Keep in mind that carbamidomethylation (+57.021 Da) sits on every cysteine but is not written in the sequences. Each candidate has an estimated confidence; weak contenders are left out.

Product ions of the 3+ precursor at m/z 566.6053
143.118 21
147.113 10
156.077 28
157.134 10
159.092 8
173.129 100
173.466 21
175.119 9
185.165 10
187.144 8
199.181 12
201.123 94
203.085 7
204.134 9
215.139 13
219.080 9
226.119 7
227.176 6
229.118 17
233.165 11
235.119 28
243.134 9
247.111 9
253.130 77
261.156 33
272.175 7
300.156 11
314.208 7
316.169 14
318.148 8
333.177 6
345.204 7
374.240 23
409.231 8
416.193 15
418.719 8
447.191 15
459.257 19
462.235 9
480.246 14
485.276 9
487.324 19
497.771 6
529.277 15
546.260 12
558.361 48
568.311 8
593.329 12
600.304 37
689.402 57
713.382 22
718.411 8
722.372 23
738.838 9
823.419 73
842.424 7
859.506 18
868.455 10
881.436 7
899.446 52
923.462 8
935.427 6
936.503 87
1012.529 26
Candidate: DIAM[+15.9949]VFQNYALYPH [0.99]
Monoisotopic mass: 1696.7919 Da | Mass error: +1.3 ppm | Backbone bonds with an ion: 9 of 13 | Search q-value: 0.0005 | Measured neutral mass: 1696.794 Da | Cleavage: one end was not made by the enzyme | Residues whose order the peaks leave open: D1-I2, F6-N8, Y9-A10
Peaks accounted for: 201.123: a2, 253.130: y2, 235.119: y2-H2O, 156.077: y1, 229.118: b2, 529.277: y4, 416.193: y3, 447.191: b4, 546.260: b5, 300.156: b3, 462.235: internal-NYAL, 318.148: internal-AM[+15.9949]V, 935.427: b8

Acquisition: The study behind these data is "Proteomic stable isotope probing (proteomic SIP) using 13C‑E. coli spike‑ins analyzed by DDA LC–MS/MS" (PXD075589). Protein cleavage by trypsin. Fragment spectra were generated by HCD and measured on Orbitrap Fusion.